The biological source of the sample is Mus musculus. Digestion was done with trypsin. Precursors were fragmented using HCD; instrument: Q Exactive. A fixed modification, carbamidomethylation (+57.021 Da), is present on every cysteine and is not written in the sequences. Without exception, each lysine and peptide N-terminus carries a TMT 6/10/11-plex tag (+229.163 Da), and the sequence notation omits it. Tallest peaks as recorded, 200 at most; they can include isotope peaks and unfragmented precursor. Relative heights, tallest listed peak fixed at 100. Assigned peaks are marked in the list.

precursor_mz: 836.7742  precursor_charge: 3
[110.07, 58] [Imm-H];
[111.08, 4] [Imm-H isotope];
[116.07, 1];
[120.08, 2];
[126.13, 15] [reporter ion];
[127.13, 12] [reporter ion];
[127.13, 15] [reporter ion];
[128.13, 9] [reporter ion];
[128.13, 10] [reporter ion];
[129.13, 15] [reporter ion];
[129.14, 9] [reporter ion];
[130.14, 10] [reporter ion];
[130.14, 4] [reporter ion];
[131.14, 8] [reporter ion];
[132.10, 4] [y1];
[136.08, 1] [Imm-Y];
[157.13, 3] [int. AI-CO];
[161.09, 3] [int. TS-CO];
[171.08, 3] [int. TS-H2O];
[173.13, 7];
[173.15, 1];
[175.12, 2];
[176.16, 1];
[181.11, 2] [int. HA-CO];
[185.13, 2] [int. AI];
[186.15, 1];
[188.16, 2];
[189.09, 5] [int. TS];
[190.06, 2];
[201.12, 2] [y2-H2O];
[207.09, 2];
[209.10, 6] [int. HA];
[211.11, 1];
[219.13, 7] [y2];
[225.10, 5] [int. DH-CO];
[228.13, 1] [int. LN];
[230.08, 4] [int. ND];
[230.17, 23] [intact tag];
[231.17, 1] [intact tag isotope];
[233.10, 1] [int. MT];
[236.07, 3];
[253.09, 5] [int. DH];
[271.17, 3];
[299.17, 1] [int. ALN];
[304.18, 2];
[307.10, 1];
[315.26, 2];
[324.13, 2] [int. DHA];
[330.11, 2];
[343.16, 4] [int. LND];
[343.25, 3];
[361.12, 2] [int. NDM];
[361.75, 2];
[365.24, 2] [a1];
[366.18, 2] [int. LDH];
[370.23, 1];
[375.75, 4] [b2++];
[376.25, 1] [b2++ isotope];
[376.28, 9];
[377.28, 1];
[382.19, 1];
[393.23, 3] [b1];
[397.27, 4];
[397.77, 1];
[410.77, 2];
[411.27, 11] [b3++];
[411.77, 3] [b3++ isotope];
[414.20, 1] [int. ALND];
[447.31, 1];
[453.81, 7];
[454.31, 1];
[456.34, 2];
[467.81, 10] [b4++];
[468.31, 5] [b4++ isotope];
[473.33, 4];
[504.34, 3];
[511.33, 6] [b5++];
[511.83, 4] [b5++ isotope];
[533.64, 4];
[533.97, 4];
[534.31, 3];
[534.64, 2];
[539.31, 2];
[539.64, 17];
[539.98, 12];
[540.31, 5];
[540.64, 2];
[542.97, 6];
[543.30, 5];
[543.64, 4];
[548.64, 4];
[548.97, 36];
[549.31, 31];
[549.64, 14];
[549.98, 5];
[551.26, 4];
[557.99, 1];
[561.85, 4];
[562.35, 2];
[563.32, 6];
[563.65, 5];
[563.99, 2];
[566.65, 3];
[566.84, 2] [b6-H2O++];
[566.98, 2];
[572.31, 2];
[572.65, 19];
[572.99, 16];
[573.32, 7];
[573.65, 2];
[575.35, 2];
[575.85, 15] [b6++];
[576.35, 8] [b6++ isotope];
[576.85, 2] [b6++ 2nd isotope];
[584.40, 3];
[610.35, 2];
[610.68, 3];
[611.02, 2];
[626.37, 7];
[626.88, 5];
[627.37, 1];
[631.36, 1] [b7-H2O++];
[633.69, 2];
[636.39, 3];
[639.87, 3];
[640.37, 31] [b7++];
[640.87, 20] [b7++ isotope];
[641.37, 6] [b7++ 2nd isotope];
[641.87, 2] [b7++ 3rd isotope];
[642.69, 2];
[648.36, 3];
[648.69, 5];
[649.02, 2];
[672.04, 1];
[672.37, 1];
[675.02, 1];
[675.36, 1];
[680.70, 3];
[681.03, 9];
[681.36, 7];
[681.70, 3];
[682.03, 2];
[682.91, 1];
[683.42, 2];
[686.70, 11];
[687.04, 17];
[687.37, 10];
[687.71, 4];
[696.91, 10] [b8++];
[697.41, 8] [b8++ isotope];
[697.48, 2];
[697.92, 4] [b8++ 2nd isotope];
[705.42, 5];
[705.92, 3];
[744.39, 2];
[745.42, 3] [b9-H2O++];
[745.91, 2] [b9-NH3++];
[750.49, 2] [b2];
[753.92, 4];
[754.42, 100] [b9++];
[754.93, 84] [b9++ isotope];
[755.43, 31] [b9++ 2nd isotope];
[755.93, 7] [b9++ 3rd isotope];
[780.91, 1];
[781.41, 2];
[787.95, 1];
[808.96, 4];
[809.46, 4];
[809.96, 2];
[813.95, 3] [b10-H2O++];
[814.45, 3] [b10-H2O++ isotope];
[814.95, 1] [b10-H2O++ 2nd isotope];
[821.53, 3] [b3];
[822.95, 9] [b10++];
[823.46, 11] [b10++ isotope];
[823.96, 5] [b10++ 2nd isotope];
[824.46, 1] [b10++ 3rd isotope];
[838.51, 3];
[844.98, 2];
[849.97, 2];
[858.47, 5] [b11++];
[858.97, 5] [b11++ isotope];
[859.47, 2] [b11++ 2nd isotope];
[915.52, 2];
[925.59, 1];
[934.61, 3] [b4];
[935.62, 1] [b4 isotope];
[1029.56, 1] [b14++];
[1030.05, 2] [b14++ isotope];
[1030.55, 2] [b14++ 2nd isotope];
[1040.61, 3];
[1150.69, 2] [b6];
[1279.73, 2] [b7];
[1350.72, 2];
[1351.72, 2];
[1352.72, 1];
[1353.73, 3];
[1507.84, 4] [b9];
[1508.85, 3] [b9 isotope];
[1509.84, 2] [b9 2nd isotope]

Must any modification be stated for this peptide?
None.

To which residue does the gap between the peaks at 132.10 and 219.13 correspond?
They sit 87.03 apart, and that matches serine (S) (residue mass 87.03).

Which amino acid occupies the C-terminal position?
Leucine or isoleucine [L/I].

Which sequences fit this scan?
YKAISEELDHALNDMTSI (0.99)

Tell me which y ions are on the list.
y1 and y2.

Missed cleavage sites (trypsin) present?
1 missed, following K2.

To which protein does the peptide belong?
Tropomyosin alpha-1 chain (Tpm1, P58771), residues 267 to 284.